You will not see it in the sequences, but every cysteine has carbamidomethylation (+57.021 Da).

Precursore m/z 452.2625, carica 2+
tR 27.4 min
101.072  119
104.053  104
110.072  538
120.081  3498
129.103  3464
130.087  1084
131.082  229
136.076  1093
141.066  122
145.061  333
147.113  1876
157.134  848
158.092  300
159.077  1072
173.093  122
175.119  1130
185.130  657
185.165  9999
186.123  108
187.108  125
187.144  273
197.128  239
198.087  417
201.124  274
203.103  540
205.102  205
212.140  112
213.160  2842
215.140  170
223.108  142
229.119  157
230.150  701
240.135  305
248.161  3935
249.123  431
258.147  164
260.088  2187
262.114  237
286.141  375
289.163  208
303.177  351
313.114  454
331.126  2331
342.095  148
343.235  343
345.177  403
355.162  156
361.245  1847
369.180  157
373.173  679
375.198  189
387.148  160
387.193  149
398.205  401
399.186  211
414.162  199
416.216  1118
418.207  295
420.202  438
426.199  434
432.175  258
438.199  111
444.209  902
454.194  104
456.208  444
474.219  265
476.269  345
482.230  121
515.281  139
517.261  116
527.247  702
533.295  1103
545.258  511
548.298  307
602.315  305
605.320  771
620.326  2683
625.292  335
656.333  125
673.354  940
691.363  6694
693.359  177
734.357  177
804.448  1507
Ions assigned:
| m/z | ion |
|---|---|
| 185.165 | a2 |
| 691.363 | y7 |
| 248.161 | y2 |
| 129.103 | y1-H2O |
| 213.160 | b2 |
| 620.326 | y6 |
| 331.126 | int(ASGD) |
| 260.088 | int(SGD) |
| 147.113 | y1 |
| 361.245 | y3 |
| 804.448 | y8 |
| 533.295 | y5 |
| 130.087 | y1-NH3 |
| 159.077 | int(AS) |
| 673.354 | y7-H2O |
| 157.134 | int(LA-CO) |
| 230.150 | y2-H2O |
| 373.173 | int(SGDL) |
| 185.130 | int(LA) |
| 286.141 | int(GDL) |
| 476.269 | y4 |
| 343.235 | y3-H2O |
| 145.061 | int(SG) |
| 602.315 | y6-H2O |
| 201.124 | int(DL-CO) |
| 187.144 | int(LT-CO) |
| 197.128 | int(LT-H2O) |
| 131.082 | int(AS-CO) |
| 215.140 | int(LT) |
| 258.147 | y5-H2O²⁺ |
| 229.119 | int(DL) |
| 515.281 | y5-H2O |
| 141.066 | int(AS-H2O) |
Peptide: VLASGDLTK (prob. 0.99)
PTMs: none; Formula: C39H70N10O14; Precursor mass error: +3.5 ppm; Cleavages seen: 8 of 8; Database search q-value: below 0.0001; Protein match: Large ribosomal subunit protein uL15 (rplO, A0AA87NP19); Precursor neutral mass: 902.510 Da; Order taken from the database: none

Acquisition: Conditions of this sample: material: cell pellet. Cleavage enzyme: trypsin. The peptides were measured on Q Exactive.